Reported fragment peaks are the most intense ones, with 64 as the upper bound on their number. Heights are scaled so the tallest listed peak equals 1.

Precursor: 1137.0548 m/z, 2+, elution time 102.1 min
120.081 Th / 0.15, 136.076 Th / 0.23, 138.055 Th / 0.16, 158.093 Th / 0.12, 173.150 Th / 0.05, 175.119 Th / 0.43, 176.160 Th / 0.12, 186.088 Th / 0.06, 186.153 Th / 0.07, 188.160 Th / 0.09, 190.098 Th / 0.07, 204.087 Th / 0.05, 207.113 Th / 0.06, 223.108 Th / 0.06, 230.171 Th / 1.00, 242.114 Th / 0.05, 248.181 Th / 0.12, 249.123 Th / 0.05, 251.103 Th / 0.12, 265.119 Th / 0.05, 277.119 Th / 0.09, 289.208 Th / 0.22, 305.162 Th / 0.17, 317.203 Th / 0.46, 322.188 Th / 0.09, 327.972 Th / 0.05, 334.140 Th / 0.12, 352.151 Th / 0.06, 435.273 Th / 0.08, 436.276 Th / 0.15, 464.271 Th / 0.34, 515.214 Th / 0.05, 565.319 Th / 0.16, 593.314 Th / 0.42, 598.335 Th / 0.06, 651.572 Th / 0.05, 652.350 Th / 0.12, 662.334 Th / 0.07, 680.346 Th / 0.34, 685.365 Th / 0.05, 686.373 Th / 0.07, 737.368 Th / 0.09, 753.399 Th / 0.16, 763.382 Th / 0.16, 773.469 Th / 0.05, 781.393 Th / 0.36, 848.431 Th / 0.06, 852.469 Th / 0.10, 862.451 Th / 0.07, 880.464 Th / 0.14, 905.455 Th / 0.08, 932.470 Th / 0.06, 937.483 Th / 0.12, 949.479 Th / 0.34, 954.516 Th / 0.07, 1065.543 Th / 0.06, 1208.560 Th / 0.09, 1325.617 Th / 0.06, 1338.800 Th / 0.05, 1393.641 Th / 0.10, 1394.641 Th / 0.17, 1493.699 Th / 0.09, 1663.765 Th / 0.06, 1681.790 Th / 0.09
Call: [TMT6plex]-SFESTVGQGSDTYSYIFR (secure, 99%)
Chemical formula: C99[13C]4H150N23[15N]O34
Matched intensity: 81%
Backbone bonds with an ion: 15 of 17
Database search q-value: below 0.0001
Residues the ladder does not order: G9-D11
Matched peaks:
175.119: y1
322.188: y2
435.273: y3
598.335: y4
685.365: y5
848.431: y6
949.479: y7
1208.560: y10
1393.641: y12
317.203: b1
464.271: b2
593.314: b3
680.346: b4
781.393: b5
880.464: b6
937.483: b7
1065.543: b8
158.093: y1-NH3
305.162: y2-NH3
1663.765: y15-NH3
662.334: b4-H2O
763.382: b5-H2O
862.451: b6-H2O
289.208: a1
436.276: a2
565.319: a3
652.350: a4
753.399: a5
852.469: a6
186.088: internal GQ
223.108: internal YS-CO
249.123: internal FE-CO
251.103: internal YS
265.119: internal TY
277.119: internal FE
334.140: internal TYS-H2O
352.151: internal TYS
515.214: internal TYSY
120.081: F immonium
136.076: Y immonium
230.171: tag ion
1394.641: y12 M+1

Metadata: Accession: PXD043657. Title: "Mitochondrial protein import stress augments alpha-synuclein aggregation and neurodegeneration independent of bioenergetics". The sample originates from Mus musculus. The sample: material: spinal cord, Triton X-100 insoluble fraction; extract: 0.5% Triton X-100 insoluble fraction. The proteins underwent trypsin digestion. The experiment used Orbitrap Fusion Lumos as its mass spectrometer.